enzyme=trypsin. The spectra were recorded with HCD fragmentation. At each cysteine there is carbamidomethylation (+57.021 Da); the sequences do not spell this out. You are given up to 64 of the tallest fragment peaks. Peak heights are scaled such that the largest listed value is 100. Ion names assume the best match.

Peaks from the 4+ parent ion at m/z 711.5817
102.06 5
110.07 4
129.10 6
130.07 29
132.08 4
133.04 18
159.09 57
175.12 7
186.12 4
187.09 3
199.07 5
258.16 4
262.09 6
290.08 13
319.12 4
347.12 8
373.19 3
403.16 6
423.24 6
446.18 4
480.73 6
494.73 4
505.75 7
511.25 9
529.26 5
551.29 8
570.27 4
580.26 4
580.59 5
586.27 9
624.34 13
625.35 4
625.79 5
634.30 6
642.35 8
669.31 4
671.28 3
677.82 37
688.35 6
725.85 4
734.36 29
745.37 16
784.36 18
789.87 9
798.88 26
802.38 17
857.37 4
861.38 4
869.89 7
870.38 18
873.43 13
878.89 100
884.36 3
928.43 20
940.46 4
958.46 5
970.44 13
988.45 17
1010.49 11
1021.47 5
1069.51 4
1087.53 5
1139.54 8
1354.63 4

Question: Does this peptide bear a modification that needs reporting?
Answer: Modifications to report: none.

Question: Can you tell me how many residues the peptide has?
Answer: Length: 23 residues.

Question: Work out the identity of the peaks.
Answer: 175.12 [y1 +R], 423.24 [y3 +TF], 551.29 [y4 +Q], 688.35 [y5 +H], 745.37 [y6 +G], 373.19 [y6^2], 873.43 [y7 +Q], 1010.49 [y8 +H], 505.75 [y8^2], 1139.54 [y9 +E], 570.27 [y9^2], 634.30 [y10^2 +Q], 1354.63 [y11 +S], 677.82 [y11^2], 734.36 [y12^2 +L], 798.88 [y13^2 +E], 878.89 [y14^2 +C], 586.27 [y14^3], 928.43 [y15^2 +V], 1021.47 [y16^2 +W], 529.26 [b5], 642.35 [b6 +I], 802.38 [b7 +C], 988.45 [b8 +W], 494.73 [b8^2], 1087.53 [b9 +V], 625.79 [y10-NH3^2], 669.31 [y11-NH3^2], 725.85 [y12-NH3^2], 789.87 [y13-H2O^2], 869.89 [y14-H2O^2], 870.38 [y14-NH3^2], 511.25 [b5-H2O], 624.34 [b6-H2O], 784.36 [b7-H2O], 970.44 [b8-H2O], 1069.51 [b9-H2O], 102.06 [a1], 186.12 [internal-GK], 262.09 [internal-CE-CO], 290.08 [internal-CE], 319.12 [internal-CW-CO], 347.12 [internal-CW], 403.16 [internal-CEL], 446.18 [internal-CWV], 110.07 [Imm-H], 133.04 [Imm-C(cam)], 159.09 [Imm-W]

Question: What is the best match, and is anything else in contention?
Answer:
  EDGKVICWVCELSQEHQGHQTFR | confident

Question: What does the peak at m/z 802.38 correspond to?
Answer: At m/z 802.38: b7, corresponding to the first 7 residues (EDGKVIC), charge 1+.

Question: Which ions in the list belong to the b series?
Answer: b5, b6, b7, b8 and b9.